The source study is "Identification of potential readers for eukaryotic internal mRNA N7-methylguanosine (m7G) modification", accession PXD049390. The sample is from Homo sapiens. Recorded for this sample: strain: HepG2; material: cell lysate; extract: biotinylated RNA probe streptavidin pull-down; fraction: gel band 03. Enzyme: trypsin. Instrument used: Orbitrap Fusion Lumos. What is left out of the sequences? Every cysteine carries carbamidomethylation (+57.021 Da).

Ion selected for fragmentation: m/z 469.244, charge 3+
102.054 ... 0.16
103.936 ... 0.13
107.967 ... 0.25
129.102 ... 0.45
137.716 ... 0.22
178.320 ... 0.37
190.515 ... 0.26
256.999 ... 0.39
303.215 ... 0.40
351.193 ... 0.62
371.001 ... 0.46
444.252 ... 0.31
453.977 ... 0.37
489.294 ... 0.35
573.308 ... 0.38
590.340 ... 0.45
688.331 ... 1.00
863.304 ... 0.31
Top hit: LRSSEDQTWKR
Estimated confidence: high
Molecular formula: C59H96N20O20; Theoretical neutral mass: 1404.7110 Da; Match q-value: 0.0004; Protein: Zinc finger CCCH domain-containing protein 7B (ZC3H7B, Q9UGR2); Protein positions: 458-468; Neutral mass: 1404.710 Da; Order not shown by the fragments: L1-S4, K10-R11
Explained peaks: {"Imm-E": 102.054, "y2": 303.215, "y5-NH3 2+": 351.193, "b4": 444.252, "y3": 489.294, "b5": 573.308, "y4": 590.340, "b6": 688.331}